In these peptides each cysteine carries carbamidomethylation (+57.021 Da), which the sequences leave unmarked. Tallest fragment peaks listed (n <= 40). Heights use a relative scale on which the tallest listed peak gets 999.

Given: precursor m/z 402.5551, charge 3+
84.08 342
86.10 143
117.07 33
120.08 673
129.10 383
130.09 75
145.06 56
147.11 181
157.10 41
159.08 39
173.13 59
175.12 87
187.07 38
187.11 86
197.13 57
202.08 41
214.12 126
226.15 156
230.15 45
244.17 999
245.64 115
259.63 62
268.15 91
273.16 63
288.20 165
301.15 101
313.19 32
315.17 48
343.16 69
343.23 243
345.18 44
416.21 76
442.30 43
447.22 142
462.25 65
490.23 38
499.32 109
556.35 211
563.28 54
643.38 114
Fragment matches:
147.11 y1 +K
244.17 y2 +P
343.23 y3 +V
442.30 y4 +V
499.32 y5 +G
556.35 y6 +G
643.38 y7 +S
230.15 b2 +TK
345.18 b3 +D
416.21 b4 +A
563.28 b5 +F
129.10 y1-H2O
130.09 y1-NH3
226.15 y2-H2O
313.19 y7-H2O++
117.07 int SG-CO
145.06 int SG
157.10 int GV
159.08 int DA-CO
187.07 int DA
197.13 int VP
202.08 int SGG
214.12 int GGV
301.15 int SGGV
315.17 int KDA
84.08 Imm-K-NH3
120.08 Imm-F
What it could be:
1. TKDAFSGGVVPK - 0.99
Mods: none
Chemical formula: C54H88N14O17
Monoisotopic mass: 1204.6452 Da
Bonds covered: 10 of 11
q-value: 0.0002
Protein match: Peptidase, M16 family (PBR_1208, D8DZ96)
Protein positions: 346-357
Species: Segatella baroniae
Precursor neutral mass: 1204.643 Da
Order not shown by the fragments: T1-K2

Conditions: The biological source of the sample is Segatella baroniae B14. Conditions of this sample: strain: B14; material: cells; medium: M2-B. The peptides result from digestion with trypsin. Tandem mass spectra were obtained on Q Exactive HF by means of HCD fragmentation.